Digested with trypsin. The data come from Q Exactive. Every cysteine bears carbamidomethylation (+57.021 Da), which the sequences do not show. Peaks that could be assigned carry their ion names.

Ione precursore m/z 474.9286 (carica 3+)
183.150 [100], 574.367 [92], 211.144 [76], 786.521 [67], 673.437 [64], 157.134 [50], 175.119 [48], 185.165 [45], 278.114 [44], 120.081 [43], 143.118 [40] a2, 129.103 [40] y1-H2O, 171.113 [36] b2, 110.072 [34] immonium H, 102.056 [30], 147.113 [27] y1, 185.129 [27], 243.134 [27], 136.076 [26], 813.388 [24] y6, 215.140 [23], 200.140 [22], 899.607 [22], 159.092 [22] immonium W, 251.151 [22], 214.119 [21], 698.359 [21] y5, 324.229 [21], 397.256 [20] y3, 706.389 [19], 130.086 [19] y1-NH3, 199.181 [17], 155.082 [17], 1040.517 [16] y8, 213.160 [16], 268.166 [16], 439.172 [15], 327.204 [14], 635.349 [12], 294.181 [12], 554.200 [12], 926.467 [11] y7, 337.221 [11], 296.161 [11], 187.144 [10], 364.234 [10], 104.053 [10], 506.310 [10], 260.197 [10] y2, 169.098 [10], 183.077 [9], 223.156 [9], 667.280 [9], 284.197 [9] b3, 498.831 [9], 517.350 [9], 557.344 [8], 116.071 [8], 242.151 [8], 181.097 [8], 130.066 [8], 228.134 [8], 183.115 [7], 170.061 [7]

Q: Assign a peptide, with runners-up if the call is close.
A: VAIVNIDWDHIK - 99%

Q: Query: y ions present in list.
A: y1, y2, y3, y5, y6, y7 and y8.

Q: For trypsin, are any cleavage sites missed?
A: The peptide contains none.

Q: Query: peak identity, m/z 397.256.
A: m/z 397.256 corresponds to y3, i.e. the last 3 residues (HIK), charge 1+.